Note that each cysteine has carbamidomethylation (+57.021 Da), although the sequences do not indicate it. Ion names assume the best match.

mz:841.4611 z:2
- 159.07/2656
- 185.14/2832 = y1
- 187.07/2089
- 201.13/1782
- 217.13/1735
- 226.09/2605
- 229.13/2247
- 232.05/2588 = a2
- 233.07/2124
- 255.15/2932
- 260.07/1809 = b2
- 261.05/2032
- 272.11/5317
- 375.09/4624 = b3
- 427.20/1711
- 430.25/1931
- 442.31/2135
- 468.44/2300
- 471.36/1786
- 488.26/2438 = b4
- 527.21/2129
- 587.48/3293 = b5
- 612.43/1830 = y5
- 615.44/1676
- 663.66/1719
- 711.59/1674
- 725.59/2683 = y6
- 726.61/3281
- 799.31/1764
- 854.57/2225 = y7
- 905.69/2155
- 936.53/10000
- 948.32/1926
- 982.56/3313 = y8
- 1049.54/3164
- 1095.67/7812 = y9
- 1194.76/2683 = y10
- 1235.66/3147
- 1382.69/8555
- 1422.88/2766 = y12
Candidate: CVDLVIQELINTVR(+10), probability 0.99
Monoisotopic mass: 1680.9108 Da
Cleavages seen: 9 of 13
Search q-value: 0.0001
Protein: Dynamin-2 (DNM2, P50570)
Position in protein: 427-440
Neutral mass: 1680.908 Da

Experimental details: This sample is of Homo sapiens origin. Recorded for this sample: strain: HEK293 Flp-In T-REx; material: whole cell lysate; medium: SILAC DMEM high glucose with 10% dialyzed FBS; time: 72 h after siRNA transfection; silac mix: TRABD siRNA versus non-targeting siRNA. Proteins were proteolysed with trypsin. MS2 spectra: HCD, acquired on Orbitrap Ascend. Fragments were measured at unit resolution, so match them within 0.5 m/z.